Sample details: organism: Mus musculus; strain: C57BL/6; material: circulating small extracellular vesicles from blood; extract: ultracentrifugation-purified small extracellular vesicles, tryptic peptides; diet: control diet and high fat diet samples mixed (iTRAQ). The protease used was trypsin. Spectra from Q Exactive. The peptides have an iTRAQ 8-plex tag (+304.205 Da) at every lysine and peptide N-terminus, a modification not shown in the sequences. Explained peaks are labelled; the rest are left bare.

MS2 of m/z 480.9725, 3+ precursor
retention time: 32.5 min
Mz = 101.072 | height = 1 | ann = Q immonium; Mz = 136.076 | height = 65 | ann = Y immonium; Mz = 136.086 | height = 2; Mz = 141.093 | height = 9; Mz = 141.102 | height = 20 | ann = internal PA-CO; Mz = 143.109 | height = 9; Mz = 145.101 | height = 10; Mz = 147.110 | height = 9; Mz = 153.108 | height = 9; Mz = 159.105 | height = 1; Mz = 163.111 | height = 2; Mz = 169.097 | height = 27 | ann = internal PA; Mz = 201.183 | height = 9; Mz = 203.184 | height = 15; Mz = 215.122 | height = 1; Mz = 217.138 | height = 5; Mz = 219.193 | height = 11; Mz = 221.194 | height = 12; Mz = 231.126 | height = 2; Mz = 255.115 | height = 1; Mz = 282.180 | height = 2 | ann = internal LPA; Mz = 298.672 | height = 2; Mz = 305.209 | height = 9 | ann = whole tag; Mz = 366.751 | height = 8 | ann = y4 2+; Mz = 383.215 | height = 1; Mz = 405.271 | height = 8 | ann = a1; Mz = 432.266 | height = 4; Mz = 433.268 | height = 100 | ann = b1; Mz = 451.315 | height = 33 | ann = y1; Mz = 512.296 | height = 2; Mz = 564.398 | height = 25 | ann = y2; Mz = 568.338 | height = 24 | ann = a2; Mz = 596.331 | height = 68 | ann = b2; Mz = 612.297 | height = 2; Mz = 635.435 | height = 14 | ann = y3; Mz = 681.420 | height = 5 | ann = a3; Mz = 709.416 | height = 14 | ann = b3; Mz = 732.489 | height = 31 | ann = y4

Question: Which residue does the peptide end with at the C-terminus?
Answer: Lysine, symbol K.

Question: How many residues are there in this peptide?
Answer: 7 residues.

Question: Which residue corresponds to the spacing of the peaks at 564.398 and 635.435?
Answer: The residue matching the gap of 71.037 is alanine (A), residue mass 71.037.

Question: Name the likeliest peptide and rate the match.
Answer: {"QYLPALK": "confident"}

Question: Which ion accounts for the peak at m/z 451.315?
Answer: The identity of the m/z 451.315 peak is y1: the last residue (K), charge 1+.